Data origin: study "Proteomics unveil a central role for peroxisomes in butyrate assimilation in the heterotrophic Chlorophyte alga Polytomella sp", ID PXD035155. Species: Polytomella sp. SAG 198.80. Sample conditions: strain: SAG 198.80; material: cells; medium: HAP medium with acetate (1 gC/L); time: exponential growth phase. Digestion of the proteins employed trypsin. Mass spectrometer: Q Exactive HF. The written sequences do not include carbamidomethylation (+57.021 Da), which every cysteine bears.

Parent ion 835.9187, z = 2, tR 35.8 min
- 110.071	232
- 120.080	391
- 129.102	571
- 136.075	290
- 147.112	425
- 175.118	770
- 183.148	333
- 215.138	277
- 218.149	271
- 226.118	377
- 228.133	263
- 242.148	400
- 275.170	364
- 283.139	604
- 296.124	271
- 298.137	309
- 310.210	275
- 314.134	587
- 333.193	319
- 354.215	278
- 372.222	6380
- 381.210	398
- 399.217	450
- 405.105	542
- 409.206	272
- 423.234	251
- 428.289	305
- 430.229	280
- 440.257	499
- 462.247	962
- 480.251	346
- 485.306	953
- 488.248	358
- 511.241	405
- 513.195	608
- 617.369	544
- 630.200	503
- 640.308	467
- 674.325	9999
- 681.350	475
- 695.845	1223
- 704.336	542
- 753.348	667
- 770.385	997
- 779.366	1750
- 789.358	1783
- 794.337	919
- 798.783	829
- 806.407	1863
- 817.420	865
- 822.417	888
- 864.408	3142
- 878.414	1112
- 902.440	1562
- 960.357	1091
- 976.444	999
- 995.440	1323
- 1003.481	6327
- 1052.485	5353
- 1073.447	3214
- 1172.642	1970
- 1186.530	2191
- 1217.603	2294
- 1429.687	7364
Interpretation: LQPDTITLDPDMVGR, 99%
Mods: none; Calculated monoisotopic mass: 1669.8345 Da; Backbone bonds with an ion: 8 of 14; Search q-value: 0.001; Protein match: BING4 C-terminal domain-containing protein (PPAR00522_LOCUS14562, A0A7S0V4M6); Location: 418-432; Measured neutral mass: 1669.823 Da; Stretches of unproven order: L1-Q2, P3-D4, T5-I6, P10-D11, M12-G14
Labelled peaks:
m/z 175.12: y1 +R
m/z 462.25: y4 +MVG
m/z 674.33: y6 +PD
m/z 789.36: y7 +D
m/z 902.44: y8 +L
m/z 1003.48: y9 +T
m/z 1217.60: y11 +TI
m/z 1429.69: y13 +PD
m/z 242.15: b2 +LQ
m/z 296.12: internal-PDT-H2O
m/z 314.13: internal-PDT